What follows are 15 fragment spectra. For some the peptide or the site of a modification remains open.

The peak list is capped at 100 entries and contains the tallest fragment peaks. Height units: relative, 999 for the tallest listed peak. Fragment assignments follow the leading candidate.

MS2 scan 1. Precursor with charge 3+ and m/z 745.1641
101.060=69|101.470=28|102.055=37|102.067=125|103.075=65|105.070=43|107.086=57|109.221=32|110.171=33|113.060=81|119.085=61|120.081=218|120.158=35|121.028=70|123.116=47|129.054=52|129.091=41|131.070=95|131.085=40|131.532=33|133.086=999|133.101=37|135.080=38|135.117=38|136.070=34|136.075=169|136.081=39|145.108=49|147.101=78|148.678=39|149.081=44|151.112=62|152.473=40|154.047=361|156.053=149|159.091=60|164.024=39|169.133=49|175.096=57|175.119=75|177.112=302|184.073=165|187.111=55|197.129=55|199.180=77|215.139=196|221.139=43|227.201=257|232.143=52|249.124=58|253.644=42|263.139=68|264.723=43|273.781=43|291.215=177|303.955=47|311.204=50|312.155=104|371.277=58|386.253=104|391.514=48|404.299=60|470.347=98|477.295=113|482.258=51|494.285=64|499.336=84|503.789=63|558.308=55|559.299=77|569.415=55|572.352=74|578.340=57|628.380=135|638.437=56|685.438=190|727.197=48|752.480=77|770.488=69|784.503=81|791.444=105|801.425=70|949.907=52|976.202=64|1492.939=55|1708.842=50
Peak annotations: -
First choice: unassigned

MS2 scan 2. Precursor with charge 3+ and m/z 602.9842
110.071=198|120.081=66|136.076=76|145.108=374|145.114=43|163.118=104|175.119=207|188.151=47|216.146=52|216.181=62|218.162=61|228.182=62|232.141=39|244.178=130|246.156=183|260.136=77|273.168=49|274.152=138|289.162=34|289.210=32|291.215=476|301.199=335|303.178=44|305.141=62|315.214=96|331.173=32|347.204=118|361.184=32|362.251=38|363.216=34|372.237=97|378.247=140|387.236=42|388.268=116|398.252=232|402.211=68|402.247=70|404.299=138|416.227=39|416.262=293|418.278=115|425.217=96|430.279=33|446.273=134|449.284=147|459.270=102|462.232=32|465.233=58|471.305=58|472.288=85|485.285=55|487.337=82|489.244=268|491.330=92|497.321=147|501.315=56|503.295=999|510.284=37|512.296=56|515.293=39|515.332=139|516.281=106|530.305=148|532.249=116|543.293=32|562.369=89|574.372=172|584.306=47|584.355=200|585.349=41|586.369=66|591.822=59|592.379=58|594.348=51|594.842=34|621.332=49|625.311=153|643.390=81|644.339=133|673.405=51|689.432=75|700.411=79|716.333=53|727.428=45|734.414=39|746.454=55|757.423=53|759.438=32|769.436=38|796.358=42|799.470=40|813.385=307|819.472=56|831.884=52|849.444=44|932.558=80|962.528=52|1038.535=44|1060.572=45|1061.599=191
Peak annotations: 120.081: imm(F) | 145.108: whole tag | 175.119: y1 | 188.151: a1 | 216.146: b1 | 289.162: y2 | 363.216: b2 | 510.284: b3 | 543.293: y8²⁺ | 591.822: y9²⁺ | 594.842: b8²⁺ | 625.311: b4 | 716.333: y6 | 796.358: y7-NH3 | 813.385: y7
First choice: [iTRAQ4plex]-AFFDPK[iTRAQ4plex]PPNSENR (confidence 0.90)

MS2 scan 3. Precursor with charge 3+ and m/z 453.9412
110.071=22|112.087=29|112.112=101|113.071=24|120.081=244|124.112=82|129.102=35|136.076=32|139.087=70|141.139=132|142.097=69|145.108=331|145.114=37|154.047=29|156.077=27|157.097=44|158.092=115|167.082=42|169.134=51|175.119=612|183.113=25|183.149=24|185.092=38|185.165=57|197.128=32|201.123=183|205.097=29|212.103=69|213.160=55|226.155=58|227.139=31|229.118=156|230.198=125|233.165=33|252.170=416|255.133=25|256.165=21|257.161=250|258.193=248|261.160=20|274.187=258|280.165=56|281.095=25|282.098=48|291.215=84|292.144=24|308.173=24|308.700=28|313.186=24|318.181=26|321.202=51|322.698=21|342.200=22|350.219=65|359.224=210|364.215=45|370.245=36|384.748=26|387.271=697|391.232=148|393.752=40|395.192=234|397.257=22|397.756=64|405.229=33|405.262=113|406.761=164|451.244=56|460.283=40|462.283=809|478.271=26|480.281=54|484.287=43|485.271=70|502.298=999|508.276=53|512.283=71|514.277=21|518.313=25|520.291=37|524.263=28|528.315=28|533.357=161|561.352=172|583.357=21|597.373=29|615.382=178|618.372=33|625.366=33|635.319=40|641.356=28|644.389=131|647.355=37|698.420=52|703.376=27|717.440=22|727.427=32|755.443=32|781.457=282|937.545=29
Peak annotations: 112.087: imm(R-NH3) | 145.108: whole tag | 158.092: y1-NH3 | 175.119: y1 | 257.161: y2-NH3 | 274.187: y2 | 342.200: int(EVL) | 370.245: y3-NH3 | 387.271: y3 | 597.373: y5-H2O | 615.382: y5 | 644.389: b4 | 698.420: y6-H2O | 727.427: b5-H2O
First choice: [iTRAQ4plex]-VWTLTEVLVR (confidence 0.80)

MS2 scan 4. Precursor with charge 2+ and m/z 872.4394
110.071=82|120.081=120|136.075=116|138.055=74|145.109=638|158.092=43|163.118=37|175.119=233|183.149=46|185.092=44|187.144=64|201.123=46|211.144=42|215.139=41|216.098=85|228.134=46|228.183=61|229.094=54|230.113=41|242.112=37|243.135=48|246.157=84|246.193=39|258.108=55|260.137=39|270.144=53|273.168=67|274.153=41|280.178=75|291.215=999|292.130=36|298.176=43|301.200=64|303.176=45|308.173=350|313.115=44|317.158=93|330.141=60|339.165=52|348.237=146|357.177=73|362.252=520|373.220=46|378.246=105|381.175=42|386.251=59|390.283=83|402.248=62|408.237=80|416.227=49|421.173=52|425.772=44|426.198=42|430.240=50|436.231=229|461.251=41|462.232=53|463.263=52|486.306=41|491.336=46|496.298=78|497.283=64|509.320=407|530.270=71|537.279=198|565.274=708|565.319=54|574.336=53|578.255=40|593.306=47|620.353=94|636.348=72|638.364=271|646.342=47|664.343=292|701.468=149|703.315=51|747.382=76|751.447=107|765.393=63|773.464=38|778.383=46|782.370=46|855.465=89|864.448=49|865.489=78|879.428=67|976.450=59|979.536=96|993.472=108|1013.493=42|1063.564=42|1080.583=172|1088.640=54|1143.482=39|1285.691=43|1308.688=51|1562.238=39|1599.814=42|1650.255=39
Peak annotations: -
First choice: unassigned

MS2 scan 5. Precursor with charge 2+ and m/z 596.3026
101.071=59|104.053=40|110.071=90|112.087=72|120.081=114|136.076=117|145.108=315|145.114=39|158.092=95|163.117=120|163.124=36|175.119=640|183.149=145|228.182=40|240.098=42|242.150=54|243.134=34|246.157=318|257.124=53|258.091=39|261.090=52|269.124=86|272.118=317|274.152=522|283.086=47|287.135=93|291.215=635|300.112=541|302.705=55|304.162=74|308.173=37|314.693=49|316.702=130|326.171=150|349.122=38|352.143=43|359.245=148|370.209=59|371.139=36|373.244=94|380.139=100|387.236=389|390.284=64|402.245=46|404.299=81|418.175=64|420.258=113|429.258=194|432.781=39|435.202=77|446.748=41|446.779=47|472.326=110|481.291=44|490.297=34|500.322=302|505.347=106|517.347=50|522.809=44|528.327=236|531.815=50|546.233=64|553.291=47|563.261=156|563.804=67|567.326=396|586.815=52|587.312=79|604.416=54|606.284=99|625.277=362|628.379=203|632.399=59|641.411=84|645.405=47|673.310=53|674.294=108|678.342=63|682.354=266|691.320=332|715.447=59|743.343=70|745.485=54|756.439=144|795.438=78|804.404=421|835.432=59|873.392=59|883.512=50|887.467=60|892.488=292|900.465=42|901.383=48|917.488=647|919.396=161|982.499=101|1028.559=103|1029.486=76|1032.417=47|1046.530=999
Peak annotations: -
First choice: no reliable match

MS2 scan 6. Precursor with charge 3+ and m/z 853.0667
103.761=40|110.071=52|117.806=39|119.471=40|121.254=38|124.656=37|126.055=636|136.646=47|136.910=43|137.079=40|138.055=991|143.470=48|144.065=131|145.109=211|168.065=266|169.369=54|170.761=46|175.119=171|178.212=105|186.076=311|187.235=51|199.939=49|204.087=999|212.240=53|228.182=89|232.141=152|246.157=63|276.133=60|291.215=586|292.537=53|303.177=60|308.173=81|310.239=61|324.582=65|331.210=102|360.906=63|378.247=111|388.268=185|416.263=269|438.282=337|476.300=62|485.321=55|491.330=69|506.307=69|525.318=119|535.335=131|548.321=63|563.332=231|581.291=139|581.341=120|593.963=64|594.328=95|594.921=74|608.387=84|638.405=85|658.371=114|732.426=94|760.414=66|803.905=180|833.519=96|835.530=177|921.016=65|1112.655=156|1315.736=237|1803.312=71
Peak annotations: -
First choice: unidentified

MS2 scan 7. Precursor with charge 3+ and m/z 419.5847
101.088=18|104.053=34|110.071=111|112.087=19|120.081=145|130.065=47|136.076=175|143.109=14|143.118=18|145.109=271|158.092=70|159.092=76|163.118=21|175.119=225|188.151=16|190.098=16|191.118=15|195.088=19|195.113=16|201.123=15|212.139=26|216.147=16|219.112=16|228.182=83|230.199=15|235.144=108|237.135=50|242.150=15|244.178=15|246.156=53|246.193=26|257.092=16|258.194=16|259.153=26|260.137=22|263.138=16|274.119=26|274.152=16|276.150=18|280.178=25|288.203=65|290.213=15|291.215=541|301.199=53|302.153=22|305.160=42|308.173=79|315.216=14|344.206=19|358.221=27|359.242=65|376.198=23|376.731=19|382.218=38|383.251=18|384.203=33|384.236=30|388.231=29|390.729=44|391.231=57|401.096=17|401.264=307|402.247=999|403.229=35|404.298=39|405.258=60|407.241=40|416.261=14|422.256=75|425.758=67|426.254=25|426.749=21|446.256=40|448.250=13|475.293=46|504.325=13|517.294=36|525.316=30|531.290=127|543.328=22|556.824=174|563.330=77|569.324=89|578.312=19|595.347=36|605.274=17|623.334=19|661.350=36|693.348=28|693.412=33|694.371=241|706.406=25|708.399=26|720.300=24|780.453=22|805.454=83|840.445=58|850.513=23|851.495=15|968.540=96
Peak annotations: -
First choice: unassigned

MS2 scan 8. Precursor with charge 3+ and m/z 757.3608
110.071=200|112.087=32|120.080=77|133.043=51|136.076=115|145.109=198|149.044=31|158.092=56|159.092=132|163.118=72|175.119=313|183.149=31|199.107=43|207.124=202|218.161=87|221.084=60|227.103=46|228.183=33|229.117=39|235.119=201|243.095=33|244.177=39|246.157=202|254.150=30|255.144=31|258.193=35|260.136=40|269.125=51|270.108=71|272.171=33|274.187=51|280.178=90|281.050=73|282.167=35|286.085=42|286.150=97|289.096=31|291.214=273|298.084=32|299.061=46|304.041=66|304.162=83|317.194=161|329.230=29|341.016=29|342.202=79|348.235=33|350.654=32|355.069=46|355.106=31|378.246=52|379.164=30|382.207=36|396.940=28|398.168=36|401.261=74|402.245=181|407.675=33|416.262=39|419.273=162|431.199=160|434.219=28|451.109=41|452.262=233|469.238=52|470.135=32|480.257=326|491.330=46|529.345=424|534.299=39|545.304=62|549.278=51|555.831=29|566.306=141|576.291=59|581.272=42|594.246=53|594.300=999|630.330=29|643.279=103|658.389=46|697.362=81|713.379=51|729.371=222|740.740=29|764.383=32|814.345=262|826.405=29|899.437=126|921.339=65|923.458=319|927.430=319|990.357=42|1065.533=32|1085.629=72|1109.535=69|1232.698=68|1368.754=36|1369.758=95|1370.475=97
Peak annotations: -
First choice: unidentified

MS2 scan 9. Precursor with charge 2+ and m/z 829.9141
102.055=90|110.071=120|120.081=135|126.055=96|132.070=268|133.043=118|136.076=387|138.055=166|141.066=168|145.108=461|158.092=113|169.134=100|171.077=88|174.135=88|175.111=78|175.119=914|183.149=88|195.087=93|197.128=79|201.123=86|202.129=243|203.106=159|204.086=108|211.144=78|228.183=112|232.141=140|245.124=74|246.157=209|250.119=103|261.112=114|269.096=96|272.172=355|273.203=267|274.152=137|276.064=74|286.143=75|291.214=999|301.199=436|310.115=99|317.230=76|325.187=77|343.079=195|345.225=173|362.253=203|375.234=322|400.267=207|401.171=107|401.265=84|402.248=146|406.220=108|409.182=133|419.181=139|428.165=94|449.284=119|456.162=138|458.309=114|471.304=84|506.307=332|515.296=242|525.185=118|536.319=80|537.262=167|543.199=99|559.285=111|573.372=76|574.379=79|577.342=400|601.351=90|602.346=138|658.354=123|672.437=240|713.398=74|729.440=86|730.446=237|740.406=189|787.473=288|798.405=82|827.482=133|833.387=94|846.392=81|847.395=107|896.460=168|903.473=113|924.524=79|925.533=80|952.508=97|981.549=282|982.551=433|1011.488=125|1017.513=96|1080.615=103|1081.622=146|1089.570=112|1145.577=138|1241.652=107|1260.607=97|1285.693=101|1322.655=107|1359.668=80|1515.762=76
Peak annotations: -
First choice: unknown

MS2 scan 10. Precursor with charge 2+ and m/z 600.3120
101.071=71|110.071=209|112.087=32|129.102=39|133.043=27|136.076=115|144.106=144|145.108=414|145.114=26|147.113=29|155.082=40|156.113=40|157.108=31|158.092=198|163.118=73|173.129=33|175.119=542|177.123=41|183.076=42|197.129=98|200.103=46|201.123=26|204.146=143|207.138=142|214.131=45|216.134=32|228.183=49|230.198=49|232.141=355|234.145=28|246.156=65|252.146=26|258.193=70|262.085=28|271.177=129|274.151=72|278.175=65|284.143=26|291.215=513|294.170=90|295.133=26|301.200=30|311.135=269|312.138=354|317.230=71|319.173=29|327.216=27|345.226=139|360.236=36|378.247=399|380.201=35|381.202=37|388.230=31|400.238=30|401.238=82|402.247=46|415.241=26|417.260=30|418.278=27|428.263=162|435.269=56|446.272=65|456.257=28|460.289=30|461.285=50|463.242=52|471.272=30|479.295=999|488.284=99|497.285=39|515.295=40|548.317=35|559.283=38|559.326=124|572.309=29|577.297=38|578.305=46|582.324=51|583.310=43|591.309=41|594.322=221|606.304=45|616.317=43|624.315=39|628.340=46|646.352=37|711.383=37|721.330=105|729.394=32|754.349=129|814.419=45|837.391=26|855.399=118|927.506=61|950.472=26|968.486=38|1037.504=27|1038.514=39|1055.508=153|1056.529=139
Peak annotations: -
First choice: not identified

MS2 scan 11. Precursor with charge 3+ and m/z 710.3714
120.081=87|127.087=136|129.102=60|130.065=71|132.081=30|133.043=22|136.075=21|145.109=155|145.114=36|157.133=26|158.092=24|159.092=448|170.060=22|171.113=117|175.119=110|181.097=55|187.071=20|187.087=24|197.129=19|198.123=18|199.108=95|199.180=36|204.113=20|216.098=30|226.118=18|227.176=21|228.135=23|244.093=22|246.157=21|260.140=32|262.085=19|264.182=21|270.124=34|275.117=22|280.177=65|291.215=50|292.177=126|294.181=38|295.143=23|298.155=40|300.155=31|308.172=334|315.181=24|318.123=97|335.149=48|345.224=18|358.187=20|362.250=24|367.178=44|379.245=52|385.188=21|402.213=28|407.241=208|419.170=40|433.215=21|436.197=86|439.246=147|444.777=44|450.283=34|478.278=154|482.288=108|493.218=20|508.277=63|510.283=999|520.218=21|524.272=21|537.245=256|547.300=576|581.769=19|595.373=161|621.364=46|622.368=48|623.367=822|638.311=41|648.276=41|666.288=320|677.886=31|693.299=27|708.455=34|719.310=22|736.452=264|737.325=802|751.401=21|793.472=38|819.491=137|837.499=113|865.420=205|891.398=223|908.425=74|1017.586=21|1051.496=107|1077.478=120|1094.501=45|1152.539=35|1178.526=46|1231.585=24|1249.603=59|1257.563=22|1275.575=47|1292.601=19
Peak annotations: -
First choice: no confident match

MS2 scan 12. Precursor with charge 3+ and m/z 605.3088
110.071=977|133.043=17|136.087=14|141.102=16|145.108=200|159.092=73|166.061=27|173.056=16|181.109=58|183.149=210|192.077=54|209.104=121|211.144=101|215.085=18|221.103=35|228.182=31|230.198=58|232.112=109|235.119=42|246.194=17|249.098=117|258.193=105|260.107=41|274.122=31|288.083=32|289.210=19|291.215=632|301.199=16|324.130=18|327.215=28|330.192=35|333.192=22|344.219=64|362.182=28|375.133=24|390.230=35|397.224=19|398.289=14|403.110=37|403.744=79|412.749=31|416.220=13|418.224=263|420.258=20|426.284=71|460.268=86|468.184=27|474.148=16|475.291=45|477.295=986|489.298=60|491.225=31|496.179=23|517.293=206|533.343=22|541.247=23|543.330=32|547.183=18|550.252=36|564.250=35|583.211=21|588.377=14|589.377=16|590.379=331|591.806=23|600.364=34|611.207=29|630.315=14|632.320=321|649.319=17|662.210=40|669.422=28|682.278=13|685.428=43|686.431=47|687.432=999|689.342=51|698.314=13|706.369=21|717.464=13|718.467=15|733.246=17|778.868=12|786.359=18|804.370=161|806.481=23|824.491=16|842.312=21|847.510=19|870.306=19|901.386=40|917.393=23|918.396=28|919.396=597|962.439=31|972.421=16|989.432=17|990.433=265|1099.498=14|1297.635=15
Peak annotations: -
First choice: no peptide assigned

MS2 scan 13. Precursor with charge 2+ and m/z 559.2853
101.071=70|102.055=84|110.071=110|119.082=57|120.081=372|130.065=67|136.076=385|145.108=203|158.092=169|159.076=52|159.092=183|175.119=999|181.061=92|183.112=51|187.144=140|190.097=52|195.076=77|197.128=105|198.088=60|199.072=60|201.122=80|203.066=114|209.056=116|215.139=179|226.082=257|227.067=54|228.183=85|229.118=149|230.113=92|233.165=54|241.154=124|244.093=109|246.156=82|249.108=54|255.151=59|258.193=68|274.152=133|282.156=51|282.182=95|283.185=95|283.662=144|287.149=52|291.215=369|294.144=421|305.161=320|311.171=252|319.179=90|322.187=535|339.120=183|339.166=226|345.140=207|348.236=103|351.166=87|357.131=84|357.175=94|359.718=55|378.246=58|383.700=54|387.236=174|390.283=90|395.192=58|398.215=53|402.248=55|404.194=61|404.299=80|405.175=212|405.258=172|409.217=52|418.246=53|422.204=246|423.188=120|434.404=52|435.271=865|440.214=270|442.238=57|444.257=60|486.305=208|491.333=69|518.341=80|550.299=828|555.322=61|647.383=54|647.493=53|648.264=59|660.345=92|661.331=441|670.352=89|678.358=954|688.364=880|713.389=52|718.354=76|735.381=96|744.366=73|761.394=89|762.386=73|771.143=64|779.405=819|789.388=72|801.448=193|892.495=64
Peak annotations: -
First choice: no reliable match

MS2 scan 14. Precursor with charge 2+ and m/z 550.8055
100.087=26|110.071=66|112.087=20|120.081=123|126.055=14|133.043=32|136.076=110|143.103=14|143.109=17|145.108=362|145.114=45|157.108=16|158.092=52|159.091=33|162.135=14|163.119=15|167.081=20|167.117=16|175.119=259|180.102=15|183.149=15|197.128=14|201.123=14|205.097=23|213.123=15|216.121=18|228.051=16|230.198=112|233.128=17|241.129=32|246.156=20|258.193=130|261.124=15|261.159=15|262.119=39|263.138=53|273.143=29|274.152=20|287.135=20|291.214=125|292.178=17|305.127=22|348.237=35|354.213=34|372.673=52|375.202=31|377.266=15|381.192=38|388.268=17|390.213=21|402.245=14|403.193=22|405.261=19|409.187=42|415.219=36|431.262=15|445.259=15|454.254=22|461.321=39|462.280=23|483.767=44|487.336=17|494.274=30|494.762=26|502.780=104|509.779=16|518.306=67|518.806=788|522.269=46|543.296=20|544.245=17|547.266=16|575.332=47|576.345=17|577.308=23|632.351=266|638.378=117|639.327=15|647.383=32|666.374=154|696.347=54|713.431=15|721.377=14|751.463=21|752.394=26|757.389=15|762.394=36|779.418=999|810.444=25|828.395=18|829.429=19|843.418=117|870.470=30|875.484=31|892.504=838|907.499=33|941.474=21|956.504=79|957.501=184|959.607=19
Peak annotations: -
First choice: no reliable match

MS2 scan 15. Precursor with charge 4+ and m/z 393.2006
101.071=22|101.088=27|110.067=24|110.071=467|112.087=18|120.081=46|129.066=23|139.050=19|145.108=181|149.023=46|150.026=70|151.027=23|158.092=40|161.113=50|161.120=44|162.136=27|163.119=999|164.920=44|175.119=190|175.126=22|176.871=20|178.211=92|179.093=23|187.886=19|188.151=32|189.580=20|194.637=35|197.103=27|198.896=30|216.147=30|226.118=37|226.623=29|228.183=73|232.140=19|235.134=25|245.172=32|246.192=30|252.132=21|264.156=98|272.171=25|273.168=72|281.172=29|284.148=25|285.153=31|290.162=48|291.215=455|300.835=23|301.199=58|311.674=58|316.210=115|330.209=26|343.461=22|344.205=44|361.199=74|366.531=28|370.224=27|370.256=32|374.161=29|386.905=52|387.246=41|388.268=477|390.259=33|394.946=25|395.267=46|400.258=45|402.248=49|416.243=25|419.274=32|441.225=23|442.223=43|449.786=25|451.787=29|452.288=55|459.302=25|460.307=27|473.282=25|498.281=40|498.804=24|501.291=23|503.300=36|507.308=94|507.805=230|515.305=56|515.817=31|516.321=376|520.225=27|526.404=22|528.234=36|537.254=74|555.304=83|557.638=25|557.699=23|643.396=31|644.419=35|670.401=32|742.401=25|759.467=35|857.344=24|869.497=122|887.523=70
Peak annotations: -
First choice: unassigned

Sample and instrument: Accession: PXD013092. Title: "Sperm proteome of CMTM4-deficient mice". Sample species: Mus musculus. Conditions of this sample: material: sperm; itraq mix: Cmtm4 knockout and wild type. The peptides result from digestion with trypsin. Spectrometer: Q Exactive.